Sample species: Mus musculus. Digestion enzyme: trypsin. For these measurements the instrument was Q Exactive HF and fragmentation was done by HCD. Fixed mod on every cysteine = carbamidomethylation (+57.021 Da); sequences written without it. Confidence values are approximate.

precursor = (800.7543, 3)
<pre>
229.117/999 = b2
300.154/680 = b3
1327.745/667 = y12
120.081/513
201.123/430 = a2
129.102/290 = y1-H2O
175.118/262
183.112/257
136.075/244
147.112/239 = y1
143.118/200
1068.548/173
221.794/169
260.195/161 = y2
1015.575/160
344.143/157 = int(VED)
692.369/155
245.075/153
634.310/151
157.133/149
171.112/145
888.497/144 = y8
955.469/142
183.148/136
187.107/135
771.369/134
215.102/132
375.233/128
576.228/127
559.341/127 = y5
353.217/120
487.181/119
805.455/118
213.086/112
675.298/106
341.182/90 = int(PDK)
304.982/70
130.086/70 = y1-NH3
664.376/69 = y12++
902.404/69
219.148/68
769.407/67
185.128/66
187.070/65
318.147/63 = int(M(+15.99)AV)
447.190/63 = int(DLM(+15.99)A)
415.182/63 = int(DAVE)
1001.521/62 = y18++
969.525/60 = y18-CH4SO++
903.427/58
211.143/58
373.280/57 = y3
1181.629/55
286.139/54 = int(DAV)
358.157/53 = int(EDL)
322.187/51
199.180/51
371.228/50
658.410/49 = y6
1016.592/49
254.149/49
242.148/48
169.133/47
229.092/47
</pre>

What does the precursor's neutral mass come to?
First m/z − 1.00728, then × 3: 2399.241 Da.

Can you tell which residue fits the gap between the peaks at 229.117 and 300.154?
For a gap of 71.037, the match is alanine (A), with residue mass 71.037.

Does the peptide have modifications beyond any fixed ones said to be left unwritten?
Yes. Modification(s): oxidation on M8.

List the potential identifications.
  LDAVEDLM(+15.99)AVPDKVTEVADLLK (0.98)

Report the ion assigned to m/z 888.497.
What appears at m/z 888.497 is y8, namely the last 8 residues (TEVADLLK), charge 1+.

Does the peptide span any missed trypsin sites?
Total missed: 1 (after K13).